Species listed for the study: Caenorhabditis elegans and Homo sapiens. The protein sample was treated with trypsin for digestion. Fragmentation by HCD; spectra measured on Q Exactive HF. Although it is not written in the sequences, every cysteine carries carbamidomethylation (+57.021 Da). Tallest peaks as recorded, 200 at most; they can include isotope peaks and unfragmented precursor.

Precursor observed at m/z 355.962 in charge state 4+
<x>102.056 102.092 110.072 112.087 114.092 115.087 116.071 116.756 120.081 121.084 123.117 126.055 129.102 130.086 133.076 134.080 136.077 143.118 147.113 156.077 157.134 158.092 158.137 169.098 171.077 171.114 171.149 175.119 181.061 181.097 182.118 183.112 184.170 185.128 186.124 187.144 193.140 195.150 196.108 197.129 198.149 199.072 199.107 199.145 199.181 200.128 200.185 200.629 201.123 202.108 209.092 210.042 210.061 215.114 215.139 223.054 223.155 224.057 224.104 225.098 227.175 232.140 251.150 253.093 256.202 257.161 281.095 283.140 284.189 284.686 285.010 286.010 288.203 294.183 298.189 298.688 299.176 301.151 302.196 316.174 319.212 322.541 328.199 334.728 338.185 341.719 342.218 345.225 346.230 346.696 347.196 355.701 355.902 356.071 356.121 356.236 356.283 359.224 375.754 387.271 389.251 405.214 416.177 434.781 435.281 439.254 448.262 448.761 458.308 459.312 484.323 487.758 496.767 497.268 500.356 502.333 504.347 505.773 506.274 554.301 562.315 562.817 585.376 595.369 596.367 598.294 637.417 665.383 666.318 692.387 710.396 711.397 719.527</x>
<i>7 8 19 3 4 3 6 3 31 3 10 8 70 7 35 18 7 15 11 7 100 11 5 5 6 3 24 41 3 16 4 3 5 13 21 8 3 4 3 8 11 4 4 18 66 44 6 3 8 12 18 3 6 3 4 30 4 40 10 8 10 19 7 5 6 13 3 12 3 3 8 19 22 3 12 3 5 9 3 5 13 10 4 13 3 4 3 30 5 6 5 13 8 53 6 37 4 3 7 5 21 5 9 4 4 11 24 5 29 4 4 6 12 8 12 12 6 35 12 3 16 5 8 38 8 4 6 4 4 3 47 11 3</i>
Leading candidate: AIIIDGKN[Deamidated]HLLGR
Assignment confidence: confident, 99%
Chemical formula: C63H109N19O18
Calculated mass: 1419.8198 Da
Bond coverage: 10 of 12
Source protein: Large ribosomal subunit protein uL13 (rpl-13A, Q27389)
Measured neutral mass: 1419.819 Da
Residues whose order the peaks leave open: A1-I2, G6-K7
Peak assignments: y_1+ 175.119; y_2+ 232.140; y_3+ 345.225; y_4+ 458.308; y_5+ 595.369; y_5++ 298.189; y_6+ 710.396; y_8++ 448.262; y_8+++ 299.176; y_9++ 505.773; y_10++ 562.315; b_2+ 185.128; y_1-NH3+ 158.092; y_2-NH3+ 215.114; y_3-NH3+ 328.199; y_9-H2O++ 496.767; a_2+ 157.134; int DGK 301.151; int DGKN[Deamidated] 416.177; imm. H 110.072; imm. R-NH3 112.087; a_2+ isotope 158.137; y_5++ isotope 298.688; y_3+ isotope 346.230; y_8++ isotope 448.761; y_4+ isotope 459.312; y_9-H2O++ isotope 497.268; y_9++ isotope 506.274; y_10++ isotope 562.817; y_6+ isotope 711.397